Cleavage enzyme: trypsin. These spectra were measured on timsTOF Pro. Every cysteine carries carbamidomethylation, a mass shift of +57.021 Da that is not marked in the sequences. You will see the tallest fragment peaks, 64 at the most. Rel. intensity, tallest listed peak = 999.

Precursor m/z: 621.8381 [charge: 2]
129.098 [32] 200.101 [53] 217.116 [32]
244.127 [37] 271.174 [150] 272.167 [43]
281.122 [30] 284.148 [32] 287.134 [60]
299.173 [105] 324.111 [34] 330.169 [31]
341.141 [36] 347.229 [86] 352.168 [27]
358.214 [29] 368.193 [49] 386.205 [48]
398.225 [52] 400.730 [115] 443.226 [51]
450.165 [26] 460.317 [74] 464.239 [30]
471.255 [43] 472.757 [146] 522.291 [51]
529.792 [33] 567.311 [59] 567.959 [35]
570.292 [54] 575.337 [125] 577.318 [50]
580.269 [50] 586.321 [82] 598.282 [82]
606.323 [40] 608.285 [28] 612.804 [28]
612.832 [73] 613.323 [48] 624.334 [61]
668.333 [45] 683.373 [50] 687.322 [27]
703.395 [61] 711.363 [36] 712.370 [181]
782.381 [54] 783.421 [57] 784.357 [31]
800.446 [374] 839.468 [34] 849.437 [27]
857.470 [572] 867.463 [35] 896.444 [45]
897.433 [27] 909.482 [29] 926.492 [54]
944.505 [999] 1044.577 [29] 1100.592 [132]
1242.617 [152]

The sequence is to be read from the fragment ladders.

Precursor at m/z 621.8381 and 2+, hence neutral mass 1241.662 Da.

y ions in order from the C-terminus, measured from water plus a proton (19.018):
y(n) 347.229: +328.211 = an unread stretch
y(n) 460.317: +113.088 = L/I
y(n) 575.337: +115.020 = D
y(n) 703.395: +128.058 = Q
y(n) 800.446: +97.051 = P
y(n) 857.470: +57.024 = G
y(n) 944.505: +87.035 = S
y(n) 1100.592: +156.087 = possibly R, or G + V (order not shown)
Difference between MH+ and the last y ion: 142.08 = tentatively A + A

b series (read from the N-terminus; start 1.007, a proton):
b(n) 200.101: +199.094 = possibly A + Q (order not shown)
b(n) 299.173: +99.072 = V
b(n) 386.205: +87.032 = S
b(n) 443.226: +57.021 = G
b(n) 668.333: +225.107 = possibly P + Q (order not shown)
b(n) 896.444: +228.111 = possibly D + L/I, or E + V, or M + P (order not shown)
Beyond the last b ion, up to the whole peptide (MH+, less water): 328.21 = an unread stretch

Given the precursor mass, the b ion at 200.101 and the y ion at 1100.592 break bonds that are 57.02 apart: G

Result: [142.08 Da]GVSGPQDL[328.211 Da], incomplete where a mass is shown. Read L as L or I.

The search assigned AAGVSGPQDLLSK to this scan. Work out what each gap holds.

- AA: calculated 142.074, observed 142.08
- LSK: calculated 328.211, observed 328.211
Total: 1241.662 Da calculated, 1241.662 Da from the precursor.

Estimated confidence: 99%
Identified fragments: 347.229 y3, 460.317 y4, 575.337 y5, 703.395 y6, 800.446 y7, 400.730 y7++, 857.470 y8, 944.505 y9, 472.757 y9++, 522.291 y10++, 1100.592 y11, 586.321 y12++, 200.101 b3, 299.173 b4, 386.205 b5, 443.226 b6, 668.333 b8, 896.444 b10, 217.116 y2-NH3, 783.421 y7-NH3, 839.468 y8-H2O, 926.492 y9-H2O, 464.239 y9-NH3++, 577.318 y12-H2O++, 368.193 b5-H2O, 271.174 a4, 612.832 p-H2O++, 613.323 p-NH3++, 244.127 int(GVS), 567.311 int(PQDLL)